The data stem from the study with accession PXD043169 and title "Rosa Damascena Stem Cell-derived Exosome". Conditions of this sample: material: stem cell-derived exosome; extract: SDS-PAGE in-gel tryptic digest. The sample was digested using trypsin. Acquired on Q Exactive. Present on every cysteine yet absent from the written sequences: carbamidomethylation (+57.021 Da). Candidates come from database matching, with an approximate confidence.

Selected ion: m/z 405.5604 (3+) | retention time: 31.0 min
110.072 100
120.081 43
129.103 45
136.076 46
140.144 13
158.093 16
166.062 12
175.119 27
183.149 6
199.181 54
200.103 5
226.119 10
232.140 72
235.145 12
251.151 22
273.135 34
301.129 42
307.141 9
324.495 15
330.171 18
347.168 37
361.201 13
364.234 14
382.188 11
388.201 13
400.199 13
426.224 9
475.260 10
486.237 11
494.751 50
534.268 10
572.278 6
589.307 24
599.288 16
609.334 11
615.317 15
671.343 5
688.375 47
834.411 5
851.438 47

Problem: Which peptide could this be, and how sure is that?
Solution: LIHYVNKDGR
ID confidence: near certain

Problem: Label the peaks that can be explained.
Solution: 110.072 -> imm H, 232.140 -> y2, 199.181 -> a2, 494.751 -> y8(2+), 688.375 -> y6, 851.438 -> y7, 136.076 -> imm Y, 301.129 -> int(HY), 347.168 -> y3, 273.135 -> int(HY-CO), 175.119 -> y1, 589.307 -> y5, 251.151 -> int(IH), 330.171 -> y8(3+), 158.093 -> y1-NH3, 364.234 -> b3, 400.199 -> int(HYV), 486.237 -> y8-NH3(2+), 475.260 -> y4, 426.224 -> y7(2+), 572.278 -> y5-NH3, 671.343 -> y6-NH3, 834.411 -> y7-NH3